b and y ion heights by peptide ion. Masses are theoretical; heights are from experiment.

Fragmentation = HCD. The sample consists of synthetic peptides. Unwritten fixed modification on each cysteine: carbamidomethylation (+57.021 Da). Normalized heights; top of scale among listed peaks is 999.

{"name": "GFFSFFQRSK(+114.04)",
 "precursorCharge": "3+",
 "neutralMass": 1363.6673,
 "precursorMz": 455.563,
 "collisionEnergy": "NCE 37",
 "ions": [[205.097, 270, "b2"], [261.156, 80, "y1"], [348.188, 110, "y2"], [352.166, 30, "b3"], [439.198, 20, "b4"], [463.746, 10, "y6++"], [504.289, 270, "y3"], [632.347, 699, "y4"], [779.416, 999, "y5"], [926.484, 310, "y6"], [1013.516, 230, "y7"]]}

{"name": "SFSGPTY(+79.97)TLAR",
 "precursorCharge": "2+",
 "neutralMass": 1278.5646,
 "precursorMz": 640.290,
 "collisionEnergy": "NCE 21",
 "ions": [[175.119, 30, "y1"], [235.108, 210, "b2"], [246.156, 30, "y2"], [322.140, 120, "b3"], [359.240, 10, "y3"], [379.161, 40, "b4"], [451.213, 260, "y7++"], [460.288, 50, "y4"], [479.723, 210, "y8++"], [523.239, 999, "y9++"], [596.774, 60, "y10++"], [703.317, 40, "y5"], [804.365, 20, "y6"], [820.291, 10, "b7"], [901.418, 220, "y7"], [958.439, 210, "y8"], [1045.471, 280, "y9"]]}

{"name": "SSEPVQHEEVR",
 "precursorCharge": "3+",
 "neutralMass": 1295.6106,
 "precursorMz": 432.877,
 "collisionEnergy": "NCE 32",
 "ions": [[175.071, 240, "b2"], [175.119, 200, "y1"], [274.187, 410, "y2"], [304.114, 10, "b3"], [335.169, 200, "y5++"], [399.199, 130, "y6++"], [403.230, 180, "y3"], [448.733, 240, "y7++"], [497.259, 999, "y8++"], [532.273, 400, "y4"], [605.297, 40, "y10++"], [669.331, 809, "y5"], [797.390, 629, "y6"], [896.458, 200, "y7"], [993.511, 90, "y8"]]}

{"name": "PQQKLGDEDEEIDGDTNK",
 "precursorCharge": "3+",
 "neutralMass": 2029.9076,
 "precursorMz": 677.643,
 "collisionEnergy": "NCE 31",
 "ions": [[147.113, 70, "y1"], [226.119, 50, "b2"], [261.156, 110, "y2"], [354.177, 40, "b3"], [362.203, 130, "y3"], [381.685, 70, "y7++"], [384.206, 30, "b7++"], [448.727, 30, "b8++"], [477.230, 40, "y4"], [482.272, 50, "b4"], [506.241, 100, "b9++"], [534.252, 370, "y5"], [570.762, 70, "b10++"], [595.356, 130, "b5"], [635.283, 70, "b11++"], [649.279, 999, "y6"], [652.378, 80, "b6"], [762.363, 450, "y7"], [767.405, 200, "b7"], [891.405, 270, "y8"], [896.447, 170, "b8"], [1011.474, 260, "b9"], [1020.448, 60, "y9"], [1135.475, 50, "y10"], [1140.517, 190, "b10"], [1269.559, 240, "b11"]]}

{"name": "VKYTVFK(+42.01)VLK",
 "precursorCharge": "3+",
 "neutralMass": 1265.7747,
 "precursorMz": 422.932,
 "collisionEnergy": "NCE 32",
 "ions": [[147.113, 519, "y1"], [228.171, 120, "b2"], [260.197, 500, "y2"], [265.189, 170, "y4++"], [338.723, 210, "y5++"], [359.265, 519, "y3"], [391.234, 70, "b3"], [492.282, 300, "b4"], [529.371, 839, "y4"], [584.360, 30, "y9++"], [591.350, 150, "b5"], [676.439, 999, "y5"], [738.419, 20, "b6"], [775.508, 80, "y6"], [876.555, 100, "y7"], [908.524, 30, "b7"], [1039.619, 30, "y8"]]}

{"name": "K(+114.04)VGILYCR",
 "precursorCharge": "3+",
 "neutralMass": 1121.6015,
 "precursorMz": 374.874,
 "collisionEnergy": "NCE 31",
 "ions": [[175.119, 490, "y1"], [335.150, 330, "y2"], [342.214, 90, "b2"], [399.235, 320, "b3"], [498.213, 999, "y3"], [512.319, 170, "b4"], [611.297, 629, "y4"], [724.381, 50, "y5"], [781.403, 100, "y6"]]}

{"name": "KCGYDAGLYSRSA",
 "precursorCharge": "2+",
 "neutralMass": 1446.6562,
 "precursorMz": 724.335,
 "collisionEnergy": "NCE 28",
 "ions": [[177.087, 20, "y2"], [289.133, 340, "b2"], [333.188, 60, "y3"], [346.154, 60, "b3"], [420.220, 180, "y4"], [509.218, 110, "b4"], [583.283, 320, "y5"], [624.245, 400, "b5"], [636.296, 200, "b11++"], [660.288, 270, "y12++"], [679.812, 80, "b12++"], [695.282, 130, "b6"], [696.367, 120, "y6"], [752.303, 40, "b7"], [753.389, 539, "y7"], [824.426, 979, "y8"], [865.387, 120, "b8"], [939.453, 539, "y9"], [1028.451, 80, "b9"], [1102.516, 160, "y10"], [1115.483, 40, "b10"], [1159.538, 999, "y11"], [1319.568, 849, "y12"]]}

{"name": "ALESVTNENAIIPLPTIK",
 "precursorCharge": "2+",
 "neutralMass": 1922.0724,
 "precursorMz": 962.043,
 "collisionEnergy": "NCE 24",
 "ions": [[147.113, 30, "y1"], [185.128, 60, "b2"], [260.197, 20, "y2"], [314.171, 40, "b3"], [361.245, 20, "y3"], [401.203, 40, "b4"], [458.297, 360, "y4"], [500.271, 60, "b5"], [571.381, 10, "y5"], [601.319, 30, "b6"], [668.434, 999, "y6"], [715.362, 20, "b7"], [761.946, 10, "y14++"], [781.518, 340, "y7"], [805.462, 10, "y15++"], [844.405, 70, "b8"], [894.602, 140, "y8"], [958.448, 30, "b9"], [965.639, 80, "y9"], [1029.485, 100, "b10"], [1079.682, 180, "y10"], [1142.569, 130, "b11"], [1208.725, 110, "y11"], [1255.653, 110, "b12"], [1322.768, 150, "y12"], [1423.816, 320, "y13"], [1465.790, 20, "b14"], [1522.884, 30, "y14"], [1609.916, 30, "y15"]]}

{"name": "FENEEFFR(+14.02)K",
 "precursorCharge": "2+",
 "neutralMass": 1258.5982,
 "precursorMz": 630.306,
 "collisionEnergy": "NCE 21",
 "ions": [[147.113, 70, "y1"], [277.118, 350, "b2"], [317.230, 80, "y2"], [391.161, 130, "b3"], [464.298, 120, "y3"], [492.251, 999, "y7++"], [520.204, 130, "b4"], [556.772, 250, "y8++"], [557.254, 120, "b8++"], [611.366, 280, "y4"], [649.246, 110, "b5"], [740.409, 320, "y5"], [796.315, 20, "b6"], [869.452, 180, "y6"], [983.495, 420, "y7"], [1112.537, 20, "y8"], [1113.500, 90, "b8"]]}

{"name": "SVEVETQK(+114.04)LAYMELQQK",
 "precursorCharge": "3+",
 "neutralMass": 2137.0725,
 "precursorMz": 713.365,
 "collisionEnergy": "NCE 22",
 "ions": [[147.113, 90, "y1"], [187.108, 519, "b2"], [275.171, 70, "y2"], [316.150, 290, "b3"], [388.702, 50, "y6++"], [403.230, 80, "y3"], [415.219, 110, "b4"], [470.234, 130, "y7++"], [508.256, 80, "b8++"], [516.314, 140, "y4"], [544.261, 110, "b5"], [562.294, 20, "y9++"], [564.798, 70, "b9++"], [600.317, 110, "b10++"], [645.357, 270, "y5"], [681.849, 90, "b11++"], [683.363, 60, "y10++"], [747.393, 80, "y11++"], [773.368, 40, "b7"], [776.397, 340, "y6"], [797.917, 200, "y12++"], [811.890, 40, "b13++"], [862.438, 320, "y13++"], [868.432, 30, "b14++"], [911.972, 370, "y14++"], [939.460, 549, "y7"], [976.493, 999, "y15++"], [996.491, 40, "b16++"], [1010.498, 370, "y8"], [1015.505, 90, "b8"], [1123.582, 80, "y9"], [1128.589, 50, "b9"], [1199.627, 100, "b10"]]}

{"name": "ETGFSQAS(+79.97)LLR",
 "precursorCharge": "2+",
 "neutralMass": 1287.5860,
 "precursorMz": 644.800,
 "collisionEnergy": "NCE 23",
 "ions": [[175.119, 290, "y1"], [231.098, 170, "b2"], [288.119, 70, "b3"], [288.203, 170, "y2"], [401.287, 80, "y3"], [427.710, 100, "y7++"], [435.187, 120, "b4"], [501.244, 70, "y8++"], [529.755, 220, "y9++"], [568.285, 350, "y4"], [580.279, 70, "y10++"], [639.323, 509, "y5"], [767.381, 140, "y6"], [854.413, 999, "y7"], [1001.482, 130, "y8"], [1058.503, 330, "y9"]]}

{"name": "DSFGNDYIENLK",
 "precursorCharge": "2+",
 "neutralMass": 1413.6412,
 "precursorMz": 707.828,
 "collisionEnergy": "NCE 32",
 "ions": [[147.113, 310, "y1"], [203.066, 310, "b2"], [260.197, 250, "y2"], [350.135, 70, "b3"], [374.240, 559, "y3"], [407.156, 120, "b4"], [503.282, 859, "y4"], [521.199, 50, "b5"], [606.798, 60, "y10++"], [616.366, 629, "y5"], [636.226, 40, "b6"], [779.430, 589, "y6"], [799.289, 20, "b7"], [894.457, 410, "y7"], [1008.500, 330, "y8"], [1065.521, 999, "y9"], [1212.589, 110, "y10"]]}